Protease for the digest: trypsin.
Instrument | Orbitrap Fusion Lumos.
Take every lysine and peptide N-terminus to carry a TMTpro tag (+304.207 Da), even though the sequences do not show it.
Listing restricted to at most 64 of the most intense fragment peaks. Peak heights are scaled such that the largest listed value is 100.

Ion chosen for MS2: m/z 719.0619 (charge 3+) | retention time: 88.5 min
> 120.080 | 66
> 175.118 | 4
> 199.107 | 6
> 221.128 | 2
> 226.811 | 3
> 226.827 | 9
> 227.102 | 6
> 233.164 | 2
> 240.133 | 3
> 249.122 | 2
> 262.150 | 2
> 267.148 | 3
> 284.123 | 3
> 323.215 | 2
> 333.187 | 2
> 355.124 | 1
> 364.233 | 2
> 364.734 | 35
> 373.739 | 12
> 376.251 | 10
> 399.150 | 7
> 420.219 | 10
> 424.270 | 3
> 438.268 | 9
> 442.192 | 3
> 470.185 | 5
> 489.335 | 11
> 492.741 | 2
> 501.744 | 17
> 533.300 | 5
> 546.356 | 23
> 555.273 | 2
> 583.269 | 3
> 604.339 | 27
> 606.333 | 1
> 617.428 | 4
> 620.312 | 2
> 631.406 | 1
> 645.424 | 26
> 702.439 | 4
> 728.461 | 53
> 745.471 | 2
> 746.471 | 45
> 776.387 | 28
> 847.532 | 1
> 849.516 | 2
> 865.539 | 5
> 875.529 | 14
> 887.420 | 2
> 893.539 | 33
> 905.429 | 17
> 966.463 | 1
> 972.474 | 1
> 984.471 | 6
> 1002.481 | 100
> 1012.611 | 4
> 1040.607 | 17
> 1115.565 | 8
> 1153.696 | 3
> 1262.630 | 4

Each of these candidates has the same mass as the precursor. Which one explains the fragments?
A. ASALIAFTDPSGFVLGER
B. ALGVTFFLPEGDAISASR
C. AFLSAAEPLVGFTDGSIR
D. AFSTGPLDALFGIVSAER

B, sequence ALGVTFFLPEGDAISASR. Number of matched b and y ions: 2 for A, 20 for B, 2 for C and 2 for D.

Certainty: confident
Fragment assignments: y10 1002.48, imm F 120.08, b5-H2O 728.46, b5 746.47, b6 893.54, y8 776.39, y6 604.34, b4 645.42, b3 546.36, y10²⁺ 501.74, y9 905.43, b7 1040.61, b6-H2O 875.53, b2 489.34, b1 376.25, y4 420.22, y11 1115.57, internal PEGD 399.15, y10-H2O 984.47, internal PE-CO 199.11, internal PE 227.10, internal PEGDA 470.19, y5 533.30, a6 865.54, y12 1262.63, a4 617.43, a7 1012.61, y1 175.12, b8 1153.70, internal PEGDAI 583.27, internal PEG 284.12, internal TF-CO 221.13, internal TF 249.12, y3 333.19, y9-H2O 887.42, y2 262.15, y10-H2O²⁺ 492.74